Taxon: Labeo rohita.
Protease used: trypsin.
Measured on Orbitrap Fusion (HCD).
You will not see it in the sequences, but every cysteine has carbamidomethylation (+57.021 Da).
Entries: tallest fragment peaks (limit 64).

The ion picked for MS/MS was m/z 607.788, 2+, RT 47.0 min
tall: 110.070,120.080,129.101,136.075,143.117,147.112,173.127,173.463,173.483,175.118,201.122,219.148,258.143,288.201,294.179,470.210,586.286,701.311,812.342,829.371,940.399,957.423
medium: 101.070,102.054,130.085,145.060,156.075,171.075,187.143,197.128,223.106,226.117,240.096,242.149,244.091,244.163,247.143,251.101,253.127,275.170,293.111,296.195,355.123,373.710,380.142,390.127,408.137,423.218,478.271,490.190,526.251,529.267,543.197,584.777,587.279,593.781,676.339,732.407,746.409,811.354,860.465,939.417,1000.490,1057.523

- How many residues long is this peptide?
  Residues: 10.

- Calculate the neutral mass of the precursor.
  In daltons, 1213.561, from (m/z − 1.00728) × 2.

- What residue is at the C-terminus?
  That is lysine (K).

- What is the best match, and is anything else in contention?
  SGIQQDYEFK
ID confidence: secure
Alternative assignments: none found

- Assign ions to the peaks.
  immonium Q at 101.070 | immonium E at 102.054 | immonium F at 120.080 | y(1)-H2O+ at 129.101 | y(1)-NH3+ at 130.085 | immonium Y at 136.075 | b(2)+ at 145.060 | y(1)+ at 147.112 | int. IQ at 242.149 | int. QD at 244.091 | b(3)+ at 258.143 | int. YE at 293.111 | y(2)+ at 294.179 | int. DYE-H2O at 390.127 | int. DYE at 408.137 | y(3)+ at 423.218 | y(7)-H2O++ at 470.210 | y(4)+ at 586.286 | y(5)+ at 701.311 | y(6)-H2O+ at 811.354 | y(6)-NH3+ at 812.342 | y(6)+ at 829.371 | y(7)-H2O+ at 939.417 | y(7)-NH3+ at 940.399 | y(7)+ at 957.423

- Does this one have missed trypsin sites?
  No missed cleavages.

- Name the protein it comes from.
  Lamin-B2 (ROHU_007021, A0A498MLY2), residues 230 to 239; the same sequence is also encoded elsewhere (other genes: 1).

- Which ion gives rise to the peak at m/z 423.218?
  The ion observed at m/z 423.218 is y(3)+. It represents the last 3 residues (EFK), charge 1+.

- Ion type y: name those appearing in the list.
  y1, y2, y3, y4, y5, y6 and y7.